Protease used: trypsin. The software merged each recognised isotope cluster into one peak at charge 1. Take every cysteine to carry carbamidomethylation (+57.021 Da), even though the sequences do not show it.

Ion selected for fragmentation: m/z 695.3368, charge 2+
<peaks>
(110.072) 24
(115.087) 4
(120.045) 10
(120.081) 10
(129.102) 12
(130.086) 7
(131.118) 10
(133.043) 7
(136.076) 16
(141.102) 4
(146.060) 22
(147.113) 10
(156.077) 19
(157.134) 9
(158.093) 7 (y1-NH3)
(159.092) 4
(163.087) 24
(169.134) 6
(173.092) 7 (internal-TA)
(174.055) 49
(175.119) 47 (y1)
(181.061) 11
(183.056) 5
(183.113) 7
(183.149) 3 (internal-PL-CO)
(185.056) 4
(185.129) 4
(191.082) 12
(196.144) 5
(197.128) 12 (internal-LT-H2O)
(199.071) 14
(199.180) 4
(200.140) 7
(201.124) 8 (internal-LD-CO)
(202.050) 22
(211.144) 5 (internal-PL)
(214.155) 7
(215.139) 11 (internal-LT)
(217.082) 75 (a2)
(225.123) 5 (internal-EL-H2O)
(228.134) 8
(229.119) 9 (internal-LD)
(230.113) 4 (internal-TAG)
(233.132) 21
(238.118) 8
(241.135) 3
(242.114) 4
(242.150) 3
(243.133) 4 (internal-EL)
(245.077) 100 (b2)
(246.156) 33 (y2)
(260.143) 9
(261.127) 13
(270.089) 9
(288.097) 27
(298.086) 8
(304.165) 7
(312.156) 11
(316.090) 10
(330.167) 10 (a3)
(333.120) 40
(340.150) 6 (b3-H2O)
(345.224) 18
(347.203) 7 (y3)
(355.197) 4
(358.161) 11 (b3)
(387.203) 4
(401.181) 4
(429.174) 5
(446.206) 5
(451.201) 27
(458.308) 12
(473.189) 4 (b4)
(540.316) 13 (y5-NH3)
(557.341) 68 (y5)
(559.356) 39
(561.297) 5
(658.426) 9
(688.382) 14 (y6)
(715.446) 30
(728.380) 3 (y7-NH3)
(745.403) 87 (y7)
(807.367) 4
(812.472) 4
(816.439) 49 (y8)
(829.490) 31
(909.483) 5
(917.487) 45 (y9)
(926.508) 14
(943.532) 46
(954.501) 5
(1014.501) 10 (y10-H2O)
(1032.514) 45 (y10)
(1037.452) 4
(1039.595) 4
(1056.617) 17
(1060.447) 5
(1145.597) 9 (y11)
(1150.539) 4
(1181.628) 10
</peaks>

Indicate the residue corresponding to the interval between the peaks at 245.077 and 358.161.
The gap is 113.084, which matches leucine or isoleucine (L/I), residue mass 113.084.

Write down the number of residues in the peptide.
Length: 13 residues.

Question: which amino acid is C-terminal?
Arginine, symbol R.

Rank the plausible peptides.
{"DELDTAGMPLTAR": 0.99}

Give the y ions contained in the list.
y1, y2, y3, y5, y6, y7, y8, y9, y10 and y11.